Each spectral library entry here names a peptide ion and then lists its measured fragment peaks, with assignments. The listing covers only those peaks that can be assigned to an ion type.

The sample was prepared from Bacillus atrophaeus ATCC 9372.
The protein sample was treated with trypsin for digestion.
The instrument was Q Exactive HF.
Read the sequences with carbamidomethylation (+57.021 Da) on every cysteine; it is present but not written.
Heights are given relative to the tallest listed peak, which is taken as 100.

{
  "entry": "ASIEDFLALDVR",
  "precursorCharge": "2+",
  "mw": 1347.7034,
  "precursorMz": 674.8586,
  "mzs": [102.06, 120.08, 131.08, 159.08, 173.13, 175.12, 201.12, 215.14, 229.12, 243.13, 245.08, 254.15, 272.16, 274.19, 358.16, 389.21, 445.19, 447.22, 498.22, 502.30, 573.34, 645.29, 686.42, 833.49, 948.51, 1059.54, 1077.56],
  "intensities": [3.2, 100.0, 3.7, 6.0, 8.4, 12.6, 13.2, 7.8, 4.4, 8.7, 3.0, 20.4, 3.8, 59.8, 8.2, 8.9, 3.3, 2.6, 3.0, 8.8, 31.8, 4.1, 27.8, 28.8, 40.3, 6.9, 35.7],
  "annotation": ["imm E", "imm F", "a2", "b2", "internal SI-CO", "y1", "internal SI", "internal IE-CO", "internal LD", "internal IE", "internal ED", "b3-H2O", "b3", "y2", "internal IED", "y3", "internal SIED", "internal DFLA", "b5-H2O", "y4", "y5", "b6-H2O", "y6", "y7", "y8", "y9-H2O", "y9"]
}
Reliability: 99%